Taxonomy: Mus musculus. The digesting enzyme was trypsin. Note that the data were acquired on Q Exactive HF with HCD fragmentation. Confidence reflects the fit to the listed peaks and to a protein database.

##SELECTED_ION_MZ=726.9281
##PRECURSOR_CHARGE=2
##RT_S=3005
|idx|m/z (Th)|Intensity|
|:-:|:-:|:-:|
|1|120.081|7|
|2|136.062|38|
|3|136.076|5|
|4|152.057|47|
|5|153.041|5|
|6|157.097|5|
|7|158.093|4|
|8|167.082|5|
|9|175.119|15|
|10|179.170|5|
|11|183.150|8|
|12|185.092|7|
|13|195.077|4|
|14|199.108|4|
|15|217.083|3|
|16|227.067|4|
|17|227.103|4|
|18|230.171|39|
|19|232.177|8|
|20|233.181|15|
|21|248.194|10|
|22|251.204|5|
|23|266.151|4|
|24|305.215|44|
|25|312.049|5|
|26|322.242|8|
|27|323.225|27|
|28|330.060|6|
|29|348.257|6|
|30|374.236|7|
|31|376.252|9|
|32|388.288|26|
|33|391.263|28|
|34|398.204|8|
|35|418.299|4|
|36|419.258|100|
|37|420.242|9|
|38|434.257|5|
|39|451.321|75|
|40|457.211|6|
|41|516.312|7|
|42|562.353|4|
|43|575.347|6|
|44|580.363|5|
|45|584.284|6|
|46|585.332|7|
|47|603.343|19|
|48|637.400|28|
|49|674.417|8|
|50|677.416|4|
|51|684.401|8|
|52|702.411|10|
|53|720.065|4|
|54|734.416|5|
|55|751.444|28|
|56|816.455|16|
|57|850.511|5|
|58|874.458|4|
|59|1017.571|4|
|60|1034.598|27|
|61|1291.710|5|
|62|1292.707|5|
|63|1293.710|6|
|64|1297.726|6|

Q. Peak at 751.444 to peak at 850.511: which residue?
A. The gap amounts to 99.067; the matching residue is valine (V) at residue mass 99.068.

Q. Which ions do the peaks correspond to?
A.
internal PS-CO: 157.097
internal PS-H2O: 167.082
internal PS: 185.092
whole tag: 305.215
a1: 391.263
internal PSVN: 398.204
b1: 419.258
y1: 451.321
b2: 516.312
a3: 575.347
internal PSVNW: 584.284
b3-H2O: 585.332
b3: 603.343
y2: 637.400
a4: 674.417
b4-H2O: 684.401
b4: 702.411
y3-NH3: 734.416
y3: 751.444
b5: 816.455
y4: 850.511
y6-NH3: 1017.571
y6: 1034.598

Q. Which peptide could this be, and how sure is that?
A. [+304.2071]-NPSVNWK[+304.2071] [99%]

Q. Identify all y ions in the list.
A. y1, y2, y3, y4 and y6.

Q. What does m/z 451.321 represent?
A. What appears at m/z 451.321 is y1, namely the last residue (K), charge 1+.